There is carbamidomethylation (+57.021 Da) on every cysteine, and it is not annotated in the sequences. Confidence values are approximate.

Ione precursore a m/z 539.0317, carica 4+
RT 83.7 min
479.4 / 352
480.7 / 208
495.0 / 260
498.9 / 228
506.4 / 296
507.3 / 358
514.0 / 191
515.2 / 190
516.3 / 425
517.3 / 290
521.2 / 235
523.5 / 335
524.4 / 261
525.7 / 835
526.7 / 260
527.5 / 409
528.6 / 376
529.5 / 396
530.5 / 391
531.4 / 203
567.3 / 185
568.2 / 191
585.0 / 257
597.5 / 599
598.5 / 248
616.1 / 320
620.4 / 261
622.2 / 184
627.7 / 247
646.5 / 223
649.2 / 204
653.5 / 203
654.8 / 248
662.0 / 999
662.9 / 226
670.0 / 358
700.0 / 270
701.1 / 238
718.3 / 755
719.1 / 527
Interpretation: TDLEMQIESLKEELAYLK
Chance of being right: 0.60
Explained peaks:
mz,ion
597.5,y10++
662.0,y11++
718.3,b6 or y12++

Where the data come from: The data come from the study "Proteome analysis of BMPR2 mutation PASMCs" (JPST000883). The sample derives from Mus musculus. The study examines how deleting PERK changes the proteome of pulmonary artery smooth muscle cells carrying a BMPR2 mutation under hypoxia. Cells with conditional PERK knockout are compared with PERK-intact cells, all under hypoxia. The enzyme used for digestion was trypsin. Acquisition was done on Orbitrap Fusion ETD. The fragment scans are low resolution (about ±0.5 m/z).